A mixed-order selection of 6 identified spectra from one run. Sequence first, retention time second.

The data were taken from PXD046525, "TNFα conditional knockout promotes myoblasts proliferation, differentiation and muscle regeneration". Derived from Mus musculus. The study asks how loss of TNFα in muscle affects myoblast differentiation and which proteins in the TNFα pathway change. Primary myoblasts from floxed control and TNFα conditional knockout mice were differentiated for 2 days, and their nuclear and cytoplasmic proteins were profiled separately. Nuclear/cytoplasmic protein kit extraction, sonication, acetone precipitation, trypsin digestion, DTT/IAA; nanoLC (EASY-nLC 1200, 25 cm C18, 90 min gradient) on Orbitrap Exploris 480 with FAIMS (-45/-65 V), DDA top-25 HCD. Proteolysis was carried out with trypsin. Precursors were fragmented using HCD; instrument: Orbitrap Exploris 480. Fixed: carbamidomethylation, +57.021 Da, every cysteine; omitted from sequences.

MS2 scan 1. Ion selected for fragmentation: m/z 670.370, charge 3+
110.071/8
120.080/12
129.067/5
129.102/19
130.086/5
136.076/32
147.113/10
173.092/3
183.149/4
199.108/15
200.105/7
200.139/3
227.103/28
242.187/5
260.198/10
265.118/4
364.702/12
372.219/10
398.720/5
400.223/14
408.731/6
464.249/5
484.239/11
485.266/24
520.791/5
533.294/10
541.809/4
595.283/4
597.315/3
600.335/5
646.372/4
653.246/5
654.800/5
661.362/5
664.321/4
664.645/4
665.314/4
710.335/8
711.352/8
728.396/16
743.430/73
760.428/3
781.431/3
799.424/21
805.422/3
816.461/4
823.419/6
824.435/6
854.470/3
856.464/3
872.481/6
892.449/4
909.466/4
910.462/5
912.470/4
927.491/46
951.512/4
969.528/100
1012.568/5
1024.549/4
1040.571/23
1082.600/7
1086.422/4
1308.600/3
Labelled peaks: y1 147.113; y2 260.198; y5 533.294; y6 646.372; y7 743.430; y7++ 372.219; y8 872.481; y9 969.528; y9++ 485.266; y10++ 541.809; b2 242.187; b5 600.335; b6 728.396; b6++ 364.702; b7++ 400.223; b8 927.491; b8++ 464.249; b9 1040.571; b9++ 520.791; y1-H2O 129.102; y1-NH3 130.086; y8-H2O 854.470; y9-H2O 951.512; b8-NH3 910.462; PE-CO internal 199.108; QA internal 200.105; PE internal 227.103; PLGTD internal 484.239
Peptide call: KLTQEQAQLPEPLGTDIK
Confidence in the match: 0.99
Other contenders: nothing close
RT (min): 49.3

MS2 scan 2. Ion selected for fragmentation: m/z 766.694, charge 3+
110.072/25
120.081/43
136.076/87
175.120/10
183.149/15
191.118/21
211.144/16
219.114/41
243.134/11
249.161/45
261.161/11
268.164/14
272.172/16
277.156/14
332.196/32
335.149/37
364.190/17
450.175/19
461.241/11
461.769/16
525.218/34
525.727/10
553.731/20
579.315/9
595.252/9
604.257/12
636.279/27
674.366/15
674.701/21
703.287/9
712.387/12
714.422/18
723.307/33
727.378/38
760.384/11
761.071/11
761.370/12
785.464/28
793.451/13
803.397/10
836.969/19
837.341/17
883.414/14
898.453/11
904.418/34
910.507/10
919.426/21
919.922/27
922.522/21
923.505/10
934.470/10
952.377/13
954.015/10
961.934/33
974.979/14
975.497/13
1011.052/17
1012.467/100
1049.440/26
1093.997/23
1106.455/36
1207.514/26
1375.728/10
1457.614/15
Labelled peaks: y1 175.120; y2 335.149; y3 450.175; y5 636.279; y6 723.307; y7 837.341; y8 952.377; y9 1049.440; y9++ 525.218; y10 1106.455; y10++ 553.731; y11 1207.514; y11++ 604.257; y13 1457.614; y17++ 919.426; b2 219.114; b3 332.196; b4 461.241; y11-H2O++ 595.252; b9-H2O 910.507; a2 191.118; PL-CO internal 183.149; PL internal 211.144; LE internal 243.134; FL internal 261.161; PLG internal 268.164; LSY internal 364.190; imm F 120.081; imm Y 136.076; y17++ iso1 919.922
Peptide call: AFLEPLGLSYTGPDNSSVDCR
Confidence in the match: 0.99
Other contenders: nothing close
RT (min): 77.2

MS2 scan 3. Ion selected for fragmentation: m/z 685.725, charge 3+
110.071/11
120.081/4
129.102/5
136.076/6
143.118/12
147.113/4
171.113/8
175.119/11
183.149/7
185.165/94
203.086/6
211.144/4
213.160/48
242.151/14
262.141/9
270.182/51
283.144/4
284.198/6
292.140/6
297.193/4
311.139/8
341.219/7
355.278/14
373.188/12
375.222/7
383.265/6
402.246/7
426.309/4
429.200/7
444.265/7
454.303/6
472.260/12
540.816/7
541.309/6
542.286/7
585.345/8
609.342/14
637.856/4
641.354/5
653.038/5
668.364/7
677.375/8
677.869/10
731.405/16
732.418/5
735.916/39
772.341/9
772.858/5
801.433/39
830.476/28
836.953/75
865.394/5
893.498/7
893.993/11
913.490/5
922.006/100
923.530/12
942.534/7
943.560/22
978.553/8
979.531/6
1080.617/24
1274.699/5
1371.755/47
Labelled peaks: y1 175.119; y3 402.246; y6 731.405; y7 830.476; y8 943.560; y9 1080.617; y9++ 540.816; y10++ 609.342; y11 1274.699; y11++ 637.856; y12 1371.755; y13++ 735.916; y14++ 801.433; y15++ 836.953; y16++ 893.498; y17++ 922.006; y18++ 978.553; b2 213.160; b3 270.182; b4 383.265; b5 454.303; b6 585.345; y12-H2O++ 677.375; y12-NH3++ 677.869; y17-NH3++ 913.490; a2 185.165; a5 426.309; LG-CO internal 143.118; LG internal 171.113; AM internal 203.086; GLA internal 242.151; LGL internal 284.198; PGH internal 292.140; GLAM internal 373.188; PGHH internal 429.200; PGHHI internal 542.286; PGHHIV internal 641.354; imm H 110.071; y16++ iso1 893.993
Peptide call: VLGLAMVPGHHIVSIEVQR
Confidence in the match: 0.99
Other contenders: nothing close
RT (min): 62.8

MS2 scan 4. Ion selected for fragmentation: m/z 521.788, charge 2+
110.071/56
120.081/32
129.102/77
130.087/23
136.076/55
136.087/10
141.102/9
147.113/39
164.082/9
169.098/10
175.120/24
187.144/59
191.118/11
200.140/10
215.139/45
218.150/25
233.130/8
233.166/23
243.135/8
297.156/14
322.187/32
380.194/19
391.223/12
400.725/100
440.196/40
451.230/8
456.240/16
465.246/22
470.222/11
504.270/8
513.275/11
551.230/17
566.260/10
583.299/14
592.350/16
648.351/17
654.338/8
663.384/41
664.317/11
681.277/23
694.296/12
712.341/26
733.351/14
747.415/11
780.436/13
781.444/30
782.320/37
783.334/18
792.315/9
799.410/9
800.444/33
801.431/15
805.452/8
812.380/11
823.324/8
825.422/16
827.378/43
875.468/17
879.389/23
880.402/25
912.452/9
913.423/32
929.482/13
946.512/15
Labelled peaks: y1 147.113; y2 218.150; y5 592.350; y6 663.384; y7 800.444; y7++ 400.725; y8 929.482; y8++ 465.246; b2 243.135; b3 380.194; b4 451.230; b6 712.341; b7 825.422; y1-H2O 129.102; y1-NH3 130.087; y2-H2O 200.140; y8-NH3 912.452; y8-H2O++ 456.240; a2 215.139; precursor-NH3++ 513.275; imm H 110.071; imm F 120.081
Peptide call: LEHAFNIAK
Confidence in the match: 0.99
Other contenders: nothing close
RT (min): 21.4

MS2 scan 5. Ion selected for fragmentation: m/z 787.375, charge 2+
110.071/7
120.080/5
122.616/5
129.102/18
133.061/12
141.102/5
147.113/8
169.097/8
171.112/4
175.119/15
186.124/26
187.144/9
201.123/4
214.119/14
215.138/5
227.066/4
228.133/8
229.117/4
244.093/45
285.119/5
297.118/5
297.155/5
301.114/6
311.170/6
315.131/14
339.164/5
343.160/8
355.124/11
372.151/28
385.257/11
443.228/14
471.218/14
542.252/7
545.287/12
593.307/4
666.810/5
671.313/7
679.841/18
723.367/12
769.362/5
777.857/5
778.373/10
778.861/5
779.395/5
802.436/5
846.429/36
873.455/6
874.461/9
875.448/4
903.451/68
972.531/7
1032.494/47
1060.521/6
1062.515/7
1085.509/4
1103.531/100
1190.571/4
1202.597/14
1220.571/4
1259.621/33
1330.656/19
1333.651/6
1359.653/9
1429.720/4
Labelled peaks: y1 175.119; y3 385.257; y4 545.287; y7 846.429; y8 903.451; y9 1032.494; y10 1103.531; y11 1202.597; y12 1259.621; y13 1330.656; b2 244.093; b3 315.131; b4 372.151; b5 471.218; b6 542.252; b2-NH3 227.066; b3-H2O 297.118; b4-NH3 355.124; a5 443.228; precursor-H2O++ 778.373; precursor-NH3++ 778.861; VA internal 171.112; AGV internal 228.133; imm F 120.080
Peptide call: DQAGVAEGPGFCPLR
Confidence in the match: 0.99
Other contenders: nothing close
RT (min): 48.9

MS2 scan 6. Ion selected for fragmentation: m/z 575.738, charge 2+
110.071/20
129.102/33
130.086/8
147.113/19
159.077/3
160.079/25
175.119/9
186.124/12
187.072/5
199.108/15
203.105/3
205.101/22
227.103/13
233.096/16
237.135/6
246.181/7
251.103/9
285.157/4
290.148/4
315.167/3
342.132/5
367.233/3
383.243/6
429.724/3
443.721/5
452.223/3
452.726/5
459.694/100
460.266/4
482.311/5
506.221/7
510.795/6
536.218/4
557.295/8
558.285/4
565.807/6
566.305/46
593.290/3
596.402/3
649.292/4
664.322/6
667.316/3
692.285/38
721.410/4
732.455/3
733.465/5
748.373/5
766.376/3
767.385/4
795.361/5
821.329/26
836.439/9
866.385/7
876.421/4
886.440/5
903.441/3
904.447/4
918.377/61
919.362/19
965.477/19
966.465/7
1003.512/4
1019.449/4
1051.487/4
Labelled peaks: y1 175.119; y2 290.148; y4 506.221; y6 692.285; y7 821.329; y8 918.377; y8++ 459.694; b2 233.096; a2 205.101; PED internal 342.132
Peptide call: MTPEDASEDR
Confidence in the match: 0.99
Other contenders: nothing close
Likely also present: ETGEHLVHVK, charge 2, m/z 574.81; its peaks: y1 147.113; y2 246.181; y3 383.243; y4 482.311; y6 732.455; b7 766.376
RT (min): 9.6